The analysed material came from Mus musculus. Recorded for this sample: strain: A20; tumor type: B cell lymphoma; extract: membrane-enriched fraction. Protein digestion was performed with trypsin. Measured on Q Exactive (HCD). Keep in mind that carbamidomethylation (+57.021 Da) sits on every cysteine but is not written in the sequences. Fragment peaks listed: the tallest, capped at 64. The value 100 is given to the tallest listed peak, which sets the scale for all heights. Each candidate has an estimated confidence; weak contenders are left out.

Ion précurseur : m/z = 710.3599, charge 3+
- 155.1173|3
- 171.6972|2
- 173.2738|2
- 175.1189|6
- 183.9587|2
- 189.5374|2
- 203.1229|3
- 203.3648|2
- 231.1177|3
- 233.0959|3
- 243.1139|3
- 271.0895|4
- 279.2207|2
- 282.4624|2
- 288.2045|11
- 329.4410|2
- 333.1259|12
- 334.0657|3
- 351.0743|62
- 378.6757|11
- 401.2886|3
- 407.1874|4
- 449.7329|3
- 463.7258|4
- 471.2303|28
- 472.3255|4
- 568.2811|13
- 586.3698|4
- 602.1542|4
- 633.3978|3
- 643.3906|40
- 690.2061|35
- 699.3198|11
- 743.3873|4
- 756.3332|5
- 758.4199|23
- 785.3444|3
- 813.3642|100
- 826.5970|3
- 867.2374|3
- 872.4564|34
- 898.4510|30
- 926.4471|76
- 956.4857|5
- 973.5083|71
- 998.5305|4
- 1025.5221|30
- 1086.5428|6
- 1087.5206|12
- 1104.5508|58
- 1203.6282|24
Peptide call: M[+15.9949]LLD[-18.0106]PMGGIVMTNDGNAILR, favoured, 80%
Observed mass: 2128.058 Da
Interpreted peaks: y1+ (175.12) | internal VM-CO (203.12) | internal VM (231.12) | internal MT (233.10) | b2-H2O+ (243.11) | y2+ (288.20) | y3+ (401.29) | b4+ (471.23) | y4+ (472.33) | b5+ (568.28) | y5+ (586.37) | y6+ (643.39) | b6+ (699.32) | b7+ (756.33) | y7+ (758.42) | b8+ (813.36) | y8+ (872.46) | a9+ (898.45) | b9+ (926.45) | y9-NH3+ (956.49) | y9+ (973.51) | b10+ (1025.52) | y10-H2O+ (1086.54) | y10-NH3+ (1087.52) | y10+ (1104.55) | y11+ (1203.63)